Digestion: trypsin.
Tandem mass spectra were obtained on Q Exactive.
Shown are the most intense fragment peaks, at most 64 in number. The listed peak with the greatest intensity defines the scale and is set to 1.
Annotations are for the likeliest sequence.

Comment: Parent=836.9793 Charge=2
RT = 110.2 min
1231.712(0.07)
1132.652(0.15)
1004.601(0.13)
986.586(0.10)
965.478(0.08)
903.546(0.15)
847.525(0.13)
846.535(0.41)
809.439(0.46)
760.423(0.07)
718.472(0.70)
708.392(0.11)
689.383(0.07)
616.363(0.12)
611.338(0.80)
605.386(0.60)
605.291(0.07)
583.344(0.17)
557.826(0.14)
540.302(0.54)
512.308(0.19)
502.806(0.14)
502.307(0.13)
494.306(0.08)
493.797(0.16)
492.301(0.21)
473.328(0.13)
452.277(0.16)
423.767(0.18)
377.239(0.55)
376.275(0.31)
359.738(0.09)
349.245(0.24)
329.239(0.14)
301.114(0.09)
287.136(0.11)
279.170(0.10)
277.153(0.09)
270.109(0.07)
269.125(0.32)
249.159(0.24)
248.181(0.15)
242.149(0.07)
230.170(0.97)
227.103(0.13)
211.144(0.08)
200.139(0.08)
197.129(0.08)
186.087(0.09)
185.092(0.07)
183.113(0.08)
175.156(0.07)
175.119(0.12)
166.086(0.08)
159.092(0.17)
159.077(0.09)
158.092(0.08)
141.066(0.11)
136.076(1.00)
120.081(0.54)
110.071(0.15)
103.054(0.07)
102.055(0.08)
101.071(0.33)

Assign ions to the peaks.
immonium Q (101.07), immonium F (120.08), immonium Y (136.08), y1 (166.09), tag ion (230.17), int. QGT-H2O (269.13), y2 (279.17), int. QGT (287.14), b1 (329.24), b2 (492.30), b3 (605.39), b4 (718.47), b5 (846.54), b6 (903.55), b7-H2O (986.59), b7 (1004.60), b8 (1132.65), b9 (1231.71)

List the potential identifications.
[TMT6plex]-VYLIQGTQVYIF (confident, 99%)